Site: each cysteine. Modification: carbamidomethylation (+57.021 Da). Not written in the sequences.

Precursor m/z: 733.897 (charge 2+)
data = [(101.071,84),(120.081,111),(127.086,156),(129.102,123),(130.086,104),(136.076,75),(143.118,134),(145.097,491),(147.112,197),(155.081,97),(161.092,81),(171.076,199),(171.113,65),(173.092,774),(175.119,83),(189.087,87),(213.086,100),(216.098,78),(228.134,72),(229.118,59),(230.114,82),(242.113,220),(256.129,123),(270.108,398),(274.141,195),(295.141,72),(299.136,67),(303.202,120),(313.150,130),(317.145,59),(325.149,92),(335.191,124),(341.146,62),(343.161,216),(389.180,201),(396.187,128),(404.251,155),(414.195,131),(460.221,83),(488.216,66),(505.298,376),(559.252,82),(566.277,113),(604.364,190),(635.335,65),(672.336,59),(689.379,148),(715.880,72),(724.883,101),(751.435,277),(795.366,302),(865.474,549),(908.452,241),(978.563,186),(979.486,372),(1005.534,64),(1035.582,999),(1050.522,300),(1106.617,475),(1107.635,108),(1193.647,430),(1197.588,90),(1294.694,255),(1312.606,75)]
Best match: TATSAGLNFVTTGVK 0.99
PTMs: none; Theoretical neutral mass: 1465.7777 Da; Intensity explained: 63%; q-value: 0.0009; Observed mass: 1465.779 Da; Peptide ends: one end was not made by the enzyme; Residues whose order the peaks leave open: T1-A2, G13-V14
Marked peaks: [(147.11, "y1 +K"), (303.20, "y3 +GV"), (404.25, "y4 +T"), (505.30, "y5 +T"), (604.36, "y6 +V"), (751.44, "y7 +F"), (865.47, "y8 +N"), (978.56, "y9 +L"), (1035.58, "y10 +G"), (1106.62, "y11 +A"), (1193.65, "y12 +S"), (1294.69, "y13 +T"), (173.09, "b2 +TA"), (274.14, "b3 +T"), (129.10, "y1-H2O"), (130.09, "y1-NH3"), (155.08, "b2-H2O"), (256.13, "b3-H2O"), (343.16, "b4-H2O"), (414.20, "b5-H2O"), (145.10, "a2"), (724.88, "p-H2O(2+)"), (143.12, "internal-GL-CO"), (161.09, "internal-TS-CO"), (171.08, "internal-TS-H2O"), (171.11, "internal-GL"), (189.09, "internal-TS"), (216.10, "internal-SAG"), (228.13, "internal-LN"), (317.15, "internal-TSAG"), (120.08, "immonium F")]

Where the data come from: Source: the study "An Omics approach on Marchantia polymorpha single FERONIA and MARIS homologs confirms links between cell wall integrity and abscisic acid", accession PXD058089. Organism: Marchantia polymorpha. Protease: trypsin. The fragmentation method was HCD, and the measurements were made on Q Exactive Plus.